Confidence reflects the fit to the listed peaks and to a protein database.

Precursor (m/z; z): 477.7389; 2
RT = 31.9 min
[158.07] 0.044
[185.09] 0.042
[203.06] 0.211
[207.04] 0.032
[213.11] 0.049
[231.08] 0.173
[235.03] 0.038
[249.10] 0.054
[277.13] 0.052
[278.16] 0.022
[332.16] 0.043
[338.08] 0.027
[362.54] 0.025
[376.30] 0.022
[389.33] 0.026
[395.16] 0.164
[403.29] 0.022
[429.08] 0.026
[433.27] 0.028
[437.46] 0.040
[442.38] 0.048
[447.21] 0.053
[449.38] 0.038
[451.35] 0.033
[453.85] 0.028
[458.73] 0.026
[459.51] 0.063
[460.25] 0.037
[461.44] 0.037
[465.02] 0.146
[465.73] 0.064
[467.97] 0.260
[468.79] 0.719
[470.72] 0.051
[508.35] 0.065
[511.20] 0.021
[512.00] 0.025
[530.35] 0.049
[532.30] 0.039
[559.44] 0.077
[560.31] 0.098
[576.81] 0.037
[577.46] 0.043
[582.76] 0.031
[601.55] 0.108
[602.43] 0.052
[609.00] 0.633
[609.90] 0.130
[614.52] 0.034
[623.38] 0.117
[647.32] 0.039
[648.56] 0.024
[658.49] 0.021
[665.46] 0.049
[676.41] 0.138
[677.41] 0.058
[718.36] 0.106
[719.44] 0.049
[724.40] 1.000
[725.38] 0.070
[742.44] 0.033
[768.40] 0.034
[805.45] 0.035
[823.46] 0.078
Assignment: MVTDIGYR
Conf.: 99%
Precursor mass error: -0.8 ppm | Intensity explained: 48% | Backbone bonds with an ion: 5 of 7 | Residues the ladder does not order: G6-R8
What each peak is:
395.16 → y3 +GYR
508.35 → y4 +I
623.38 → y5 +D
724.40 → y6 +T
823.46 → y7 +V
231.08 → b2 +MV
332.16 → b3 +T
447.21 → b4 +D
560.31 → b5 +I
158.07 → y1-17
805.45 → y7-18
213.11 → b2-18
203.06 → a2
468.79 → precursor-18(2+)
725.38 → y6 M+1

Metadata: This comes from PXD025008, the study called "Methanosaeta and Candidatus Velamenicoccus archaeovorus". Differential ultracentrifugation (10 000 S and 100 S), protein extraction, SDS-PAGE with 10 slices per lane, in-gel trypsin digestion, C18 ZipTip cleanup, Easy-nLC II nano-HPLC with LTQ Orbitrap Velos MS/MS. Sample conditions: run type: fraction series; organism: Methanosaeta and Candidatus Velamenicoccus archaeovorus (enrichment culture); material: cells; medium: methanogenic medium with limonene as carbon source; fraction: gel slice 10. Digestion of the proteins employed trypsin. Mass spectrometer LTQ Orbitrap Velos, fragmentation CID. Expect fragment mass errors of up to 0.5 m/z.